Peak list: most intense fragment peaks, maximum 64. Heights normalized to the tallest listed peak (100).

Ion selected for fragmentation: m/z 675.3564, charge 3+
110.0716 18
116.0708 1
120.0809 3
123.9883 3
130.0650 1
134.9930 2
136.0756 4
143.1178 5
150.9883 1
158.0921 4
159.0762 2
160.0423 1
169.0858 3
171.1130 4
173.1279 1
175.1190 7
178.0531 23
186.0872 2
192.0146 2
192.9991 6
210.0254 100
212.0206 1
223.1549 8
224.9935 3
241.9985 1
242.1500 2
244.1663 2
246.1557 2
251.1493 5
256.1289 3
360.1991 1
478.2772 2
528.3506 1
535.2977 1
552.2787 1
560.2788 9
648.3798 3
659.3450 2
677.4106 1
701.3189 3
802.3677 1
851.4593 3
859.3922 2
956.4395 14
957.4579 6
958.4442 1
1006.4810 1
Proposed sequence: HILNLGHGILPGTPEDNAR, 0.90
Matched intensity: 26%; Backbone bonds with an ion: 10 of 18; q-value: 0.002; Source protein: Uroporphyrinogen decarboxylase (hemE, P16891); Location: 319-337; Stretches of unproven order: H1-I2, L3-N4, L5-G6, H7-L10, P14-D16
Assignments: imm H = 110.0716 | y1-NH3 = 158.0921 | y1 = 175.1190 | a2 = 223.1549 | y2 = 246.1557 | b2 = 251.1493 | PGT internal = 256.1289 | y3 = 360.1991 | b4 = 478.2772 | b6 = 648.3798 | y6 = 701.3189 | y7 = 802.3677 | y8 = 859.3922 | y9 = 956.4395

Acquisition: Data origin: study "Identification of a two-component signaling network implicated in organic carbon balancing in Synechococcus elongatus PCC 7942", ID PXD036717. Biological source: Synechococcus elongatus PCC 7942 = FACHB-805. Experimental condition: strain: PCC 7942; material: cells; genotype: sucrose export strain (CscB-SPS); extract: streptavidin-enriched biotinylated proteins; comparison: RpaA-APEX2 bait versus parent strain without fusion. Proteins were digested with trypsin. Note that the instrument was Q Exactive. Multiply charged fragments may be listed at their singly charged m/z, since the data were charge-deconvoluted.